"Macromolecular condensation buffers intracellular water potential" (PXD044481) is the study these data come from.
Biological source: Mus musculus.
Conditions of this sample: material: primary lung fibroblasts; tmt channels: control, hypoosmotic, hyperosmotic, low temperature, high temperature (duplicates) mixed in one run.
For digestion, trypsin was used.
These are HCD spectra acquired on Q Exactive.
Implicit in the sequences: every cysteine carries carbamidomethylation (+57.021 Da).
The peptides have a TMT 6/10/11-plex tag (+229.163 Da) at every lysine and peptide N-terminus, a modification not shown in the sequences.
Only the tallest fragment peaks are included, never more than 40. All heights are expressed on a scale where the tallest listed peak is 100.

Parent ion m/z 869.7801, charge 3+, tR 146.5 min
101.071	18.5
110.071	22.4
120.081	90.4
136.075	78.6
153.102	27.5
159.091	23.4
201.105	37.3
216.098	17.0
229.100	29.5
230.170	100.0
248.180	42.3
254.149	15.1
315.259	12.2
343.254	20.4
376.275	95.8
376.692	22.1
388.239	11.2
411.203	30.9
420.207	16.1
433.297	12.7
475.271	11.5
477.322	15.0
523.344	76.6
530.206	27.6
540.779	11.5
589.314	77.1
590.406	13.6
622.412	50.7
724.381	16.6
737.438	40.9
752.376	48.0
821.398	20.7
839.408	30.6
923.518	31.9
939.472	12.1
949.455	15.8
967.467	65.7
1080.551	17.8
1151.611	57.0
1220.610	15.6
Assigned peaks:
cleaved tag 230.170
y1 376.275
imm(F) 120.081
imm(Y) 136.075
b4 589.314
y2 523.344
b7 967.467
y7 1151.611
y3 622.412
b5 752.376
y4 737.438
int(PM-CO) 201.105
y5 923.518
b6 839.408
int(PM) 229.100
int(PMWD) 530.206
imm(W) 159.091
b6-H2O 821.398
imm(Q) 101.071
b8 1080.551
int(SQ) 216.098
a5 724.381
b7-H2O 949.455
b10-H2O 1220.610
a7 939.472
b3 475.271
b2 388.239
Assignment: SASNYSQLGTFAPMWDVFK - confident
Molecular formula: C115[13C]8H181N25[15N]2O33S
Theoretical neutral mass: 2606.3245 Da
Explained intensity: 81%
Bonds covered: 13 of 18
Protein match: F-BAR domain only protein 2 (Fcho2, Q3UQN2)
Position in protein: 59-77
Order not fixed by the main ion series: S1-A2, G9-A12, P13-M14